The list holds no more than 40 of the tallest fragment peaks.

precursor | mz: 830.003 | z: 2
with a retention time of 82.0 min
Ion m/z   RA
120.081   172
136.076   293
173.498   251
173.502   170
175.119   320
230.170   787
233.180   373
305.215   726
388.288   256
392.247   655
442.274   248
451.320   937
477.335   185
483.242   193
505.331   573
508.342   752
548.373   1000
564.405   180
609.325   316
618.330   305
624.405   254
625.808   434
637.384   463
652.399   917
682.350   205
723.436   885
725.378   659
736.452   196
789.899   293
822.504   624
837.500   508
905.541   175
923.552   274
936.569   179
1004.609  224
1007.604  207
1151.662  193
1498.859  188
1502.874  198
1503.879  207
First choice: (+304.21)-SLFAVTVEGK(+304.21), 0.99
Chemical formula: C64[13C]14H129N13[15N]4O21
Backbone bonds with an ion: 9 of 9
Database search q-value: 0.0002
Neutral mass: 1657.991 Da
Assigned peaks: {"y1+": 451.320, "b3+": 652.399, "b4+": 723.436, "y2+": 508.342, "cleaved tag": 305.215, "b1+": 392.247, "b5+": 822.504, "b2+": 505.331, "y5+": 837.500, "y3+": 637.384, "b6+": 923.552, "a3+": 624.405, "b7-H2O+": 1004.609, "y7+": 1007.604, "y4+": 736.452, "b8+": 1151.662, "a2+": 477.335, "y6+": 936.569, "b6-H2O+": 905.541, "Imm-F": 120.081}

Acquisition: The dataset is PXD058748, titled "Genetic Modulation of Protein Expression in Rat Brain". This one is from Rattus norvegicus. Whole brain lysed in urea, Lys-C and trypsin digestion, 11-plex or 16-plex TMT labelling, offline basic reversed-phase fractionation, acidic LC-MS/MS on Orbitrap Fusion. Experimental condition: material: whole brain. Proteins were cut into peptides with trypsin. The peptide ions were fragmented by HCD; the mass spectrometer was Orbitrap Fusion.